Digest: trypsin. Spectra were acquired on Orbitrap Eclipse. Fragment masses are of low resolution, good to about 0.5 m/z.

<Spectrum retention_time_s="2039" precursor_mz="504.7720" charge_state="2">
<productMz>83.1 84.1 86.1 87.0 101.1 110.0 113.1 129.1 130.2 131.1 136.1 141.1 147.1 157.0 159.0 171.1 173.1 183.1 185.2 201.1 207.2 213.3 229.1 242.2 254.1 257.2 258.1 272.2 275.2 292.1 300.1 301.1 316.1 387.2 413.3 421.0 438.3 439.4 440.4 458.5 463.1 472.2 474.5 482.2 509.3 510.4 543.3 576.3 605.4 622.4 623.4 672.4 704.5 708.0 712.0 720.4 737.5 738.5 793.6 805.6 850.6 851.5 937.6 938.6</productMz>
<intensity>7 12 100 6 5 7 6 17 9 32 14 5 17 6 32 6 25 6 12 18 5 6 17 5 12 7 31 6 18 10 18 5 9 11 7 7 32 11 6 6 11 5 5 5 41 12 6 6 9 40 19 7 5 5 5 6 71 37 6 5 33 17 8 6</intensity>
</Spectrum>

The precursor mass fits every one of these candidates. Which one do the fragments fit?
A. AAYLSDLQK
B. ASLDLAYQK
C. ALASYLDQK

B: ASLDLAYQK. Matched b and y ions stand at 3 for A, 11 for B and 4 for C.

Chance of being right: 99%
Assigned peaks: {"147.1": "y1", "275.2": "y2", "438.3": "y3", "509.3": "y4", "622.4": "y5", "737.5": "y6", "850.6": "y7", "937.6": "y8", "159.0": "b2", "272.2": "b3", "387.2": "b4", "129.1": "y1-18", "257.2": "y2-18", "605.4": "y5-17", "720.4": "y6-17", "141.1": "b2-18", "254.1": "b3-18", "131.1": "a2", "86.1": "immonium L/I", "136.1": "immonium Y", "439.4": "y3 isotope", "510.4": "y4 isotope", "623.4": "y5 isotope", "738.5": "y6 isotope", "851.5": "y7 isotope"}